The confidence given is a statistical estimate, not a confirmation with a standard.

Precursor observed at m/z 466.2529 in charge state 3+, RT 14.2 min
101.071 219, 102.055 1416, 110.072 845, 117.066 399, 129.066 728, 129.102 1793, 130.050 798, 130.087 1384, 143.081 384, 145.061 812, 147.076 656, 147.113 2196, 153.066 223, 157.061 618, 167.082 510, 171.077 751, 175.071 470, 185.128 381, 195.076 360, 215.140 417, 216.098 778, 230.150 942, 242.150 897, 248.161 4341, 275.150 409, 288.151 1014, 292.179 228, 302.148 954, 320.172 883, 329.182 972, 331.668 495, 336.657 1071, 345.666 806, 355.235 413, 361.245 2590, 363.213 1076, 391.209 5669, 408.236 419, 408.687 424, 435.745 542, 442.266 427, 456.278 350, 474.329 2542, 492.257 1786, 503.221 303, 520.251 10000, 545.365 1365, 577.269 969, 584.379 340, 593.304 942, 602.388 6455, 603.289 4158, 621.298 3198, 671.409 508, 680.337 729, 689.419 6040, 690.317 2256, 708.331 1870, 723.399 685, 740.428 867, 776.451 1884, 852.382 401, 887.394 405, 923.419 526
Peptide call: RYAETSSGALLTK
Estimated confidence: high
PTMs: none
Formula: C60H101N17O21
Monoisotopic mass: 1395.7358 Da
Mass error: +0.8 ppm
Matched intensity: 87%
Backbone bonds with an ion: 11 of 12
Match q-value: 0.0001
Protein match: Na(+)/H(+) antiporter NhaA (nhaA, A0A7G1HLE0)
Position in protein: 275-287
Neutral mass: 1395.737 Da
Residues whose order the peaks leave open: R1-Y2
Fragment matches: 101.07 = int GA-28; 102.06 = imm E; 117.07 = int SG-28; 129.07 = int GA; 129.10 = y1-18; 130.09 = y1-17; 145.06 = int SG; 147.08 = int SS-28; 147.11 = y1; 157.06 = int SS-18; 175.07 = int SS; 185.13 = int AL; 215.14 = int LT; 216.10 = int SGA; 230.15 = y2-18; 242.15 = int GAL; 248.16 = y2; 292.18 = a2; 302.15 = b5-18^2; 320.17 = b2; 329.18 = int SGAL; 345.67 = b6-18^2; 355.24 = int GALL; 361.25 = y3; 363.21 = a3; 391.21 = b3; 474.33 = y4; 492.26 = a4; 503.22 = b4-17; 520.25 = b4; 545.37 = y5; 584.38 = y6-18; 593.30 = a5; 602.39 = y6; 603.29 = b5-18; 621.30 = b5; 671.41 = y7-18; 680.34 = a6; 689.42 = y7; 690.32 = b6-18; 708.33 = b6; 776.45 = y8; 852.38 = b8; 923.42 = b9

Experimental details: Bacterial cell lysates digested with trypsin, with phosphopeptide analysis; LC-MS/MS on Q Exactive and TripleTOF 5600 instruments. Conditions of this sample: organism: Helicobacter pylori. The enzyme used for digestion was trypsin.